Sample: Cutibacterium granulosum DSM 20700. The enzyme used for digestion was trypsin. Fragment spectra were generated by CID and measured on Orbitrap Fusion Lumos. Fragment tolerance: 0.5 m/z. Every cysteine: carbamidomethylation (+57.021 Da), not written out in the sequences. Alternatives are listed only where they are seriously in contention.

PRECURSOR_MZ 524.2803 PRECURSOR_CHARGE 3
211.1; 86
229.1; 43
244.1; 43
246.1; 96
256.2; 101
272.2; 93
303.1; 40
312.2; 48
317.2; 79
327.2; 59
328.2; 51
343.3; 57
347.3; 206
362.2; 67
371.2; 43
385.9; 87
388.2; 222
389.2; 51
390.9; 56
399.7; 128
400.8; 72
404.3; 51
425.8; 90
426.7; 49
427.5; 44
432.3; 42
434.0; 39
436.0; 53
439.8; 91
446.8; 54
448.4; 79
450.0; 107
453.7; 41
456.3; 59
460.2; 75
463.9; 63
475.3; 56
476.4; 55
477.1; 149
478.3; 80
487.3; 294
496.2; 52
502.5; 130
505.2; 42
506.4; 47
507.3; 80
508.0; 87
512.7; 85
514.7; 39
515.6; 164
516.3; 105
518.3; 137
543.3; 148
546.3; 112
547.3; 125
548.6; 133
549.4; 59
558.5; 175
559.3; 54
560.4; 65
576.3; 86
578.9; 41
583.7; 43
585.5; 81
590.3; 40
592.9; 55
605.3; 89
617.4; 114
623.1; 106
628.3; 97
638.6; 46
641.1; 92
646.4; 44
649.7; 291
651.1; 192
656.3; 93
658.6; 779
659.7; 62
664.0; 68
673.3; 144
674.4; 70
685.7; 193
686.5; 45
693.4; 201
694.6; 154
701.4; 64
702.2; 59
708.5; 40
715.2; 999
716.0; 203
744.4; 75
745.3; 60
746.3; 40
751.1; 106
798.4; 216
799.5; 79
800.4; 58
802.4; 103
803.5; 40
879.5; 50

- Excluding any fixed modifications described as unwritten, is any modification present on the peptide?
  No, nothing to report.

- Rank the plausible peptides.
  AALAEEHGVFALAGSK (firm, 99%)

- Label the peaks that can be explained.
  y4 362.2, y5 475.3, y6 546.3, y7 693.4, y7²⁺ 347.3, y11²⁺ 558.5, y12²⁺ 623.1, y13²⁺ 658.6, y14²⁺ 715.2, b3 256.2, b4 327.2, b5 456.3, b9²⁺ 439.8, b12²⁺ 605.3, b13²⁺ 641.1, p-H2O³⁺ 518.3

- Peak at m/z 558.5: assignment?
  m/z 558.5 represents y11²⁺, namely the last 11 residues (EHGVFALAGSK), charge 2+.

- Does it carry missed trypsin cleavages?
  No site was missed.

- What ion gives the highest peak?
  m/z 715.2 represents y14²⁺, namely the last 14 residues (LAEEHGVFALAGSK), charge 2+.